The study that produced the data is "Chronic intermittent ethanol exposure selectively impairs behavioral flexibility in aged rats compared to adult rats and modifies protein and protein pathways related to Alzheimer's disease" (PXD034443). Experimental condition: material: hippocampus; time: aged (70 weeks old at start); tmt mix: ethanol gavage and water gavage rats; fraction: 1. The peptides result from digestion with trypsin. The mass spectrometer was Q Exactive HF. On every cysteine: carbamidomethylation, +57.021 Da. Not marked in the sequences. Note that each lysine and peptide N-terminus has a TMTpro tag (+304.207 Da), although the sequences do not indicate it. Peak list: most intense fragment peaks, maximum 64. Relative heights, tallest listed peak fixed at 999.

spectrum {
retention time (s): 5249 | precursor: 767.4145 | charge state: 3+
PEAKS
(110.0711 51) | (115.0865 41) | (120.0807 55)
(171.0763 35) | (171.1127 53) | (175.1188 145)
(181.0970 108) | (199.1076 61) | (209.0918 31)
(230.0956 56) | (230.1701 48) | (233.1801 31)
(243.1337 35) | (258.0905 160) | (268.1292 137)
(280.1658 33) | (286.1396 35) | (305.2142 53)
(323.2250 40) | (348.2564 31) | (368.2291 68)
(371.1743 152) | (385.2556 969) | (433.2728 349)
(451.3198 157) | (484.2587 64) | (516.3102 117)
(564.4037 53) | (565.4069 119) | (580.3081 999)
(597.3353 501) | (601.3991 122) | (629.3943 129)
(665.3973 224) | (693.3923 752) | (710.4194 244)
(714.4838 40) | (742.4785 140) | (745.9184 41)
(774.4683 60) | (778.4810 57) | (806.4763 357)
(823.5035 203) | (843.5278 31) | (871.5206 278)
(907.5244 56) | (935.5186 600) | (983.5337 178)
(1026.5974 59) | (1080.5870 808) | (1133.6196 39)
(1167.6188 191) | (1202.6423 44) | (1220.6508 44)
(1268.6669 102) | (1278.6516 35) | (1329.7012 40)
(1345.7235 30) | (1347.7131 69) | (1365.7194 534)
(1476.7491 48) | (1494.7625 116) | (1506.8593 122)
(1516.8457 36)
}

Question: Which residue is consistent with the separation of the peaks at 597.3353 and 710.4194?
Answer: For a gap of 113.0841, the match is leucine or isoleucine (L/I), with residue mass 113.0841.

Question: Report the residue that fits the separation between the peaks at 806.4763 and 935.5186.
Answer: Difference 129.0423, in line with glutamate (E) (residue mass 129.0426).

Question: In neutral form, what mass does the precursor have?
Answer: Take the m/z, subtract 1.00728, multiply what remains by 3, and you get 2299.222 Da.

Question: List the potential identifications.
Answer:
* QM(+15.99)IIEPTSPCLLPDPLR (confident)

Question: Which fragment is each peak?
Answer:
int. PT-CO	171.1127
y1	175.1188
int. PT-H2O	181.0970
int. PT	199.1076
int. PC-CO	230.0956
int. IE	243.1337
int. PC	258.0905
int. PTS-H2O	268.1292
int. PTS	286.1396
intact tag	305.2142
y3-NH3	368.2291
int. PCL	371.1743
y3	385.2556
b1	433.2728
int. PCLL	484.2587
b2-CH4SO	516.3102
b2	580.3081
y5	597.3353
b3-CH4SO	629.3943
a3	665.3973
b3	693.3923
y6	710.4194
b4-CH4SO	742.4785
a4	778.4810
b4	806.4763
y7	823.5035
b5-CH4SO	871.5206
a5	907.5244
b5	935.5186
y8	983.5337
y9	1080.5870
b7	1133.6196
y10	1167.6188
b8-H2O	1202.6423
b8	1220.6508
y11	1268.6669
y12-H2O	1347.7131
y12	1365.7194
y13-H2O	1476.7491
y13	1494.7625

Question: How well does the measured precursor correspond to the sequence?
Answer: The computed m/z is 767.4153; the error is therefore -1.0 ppm.

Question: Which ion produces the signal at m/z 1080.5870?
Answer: At m/z 1080.5870 the ion is y9, which denotes the last 9 residues (PCLLPDPLR), charge 1+.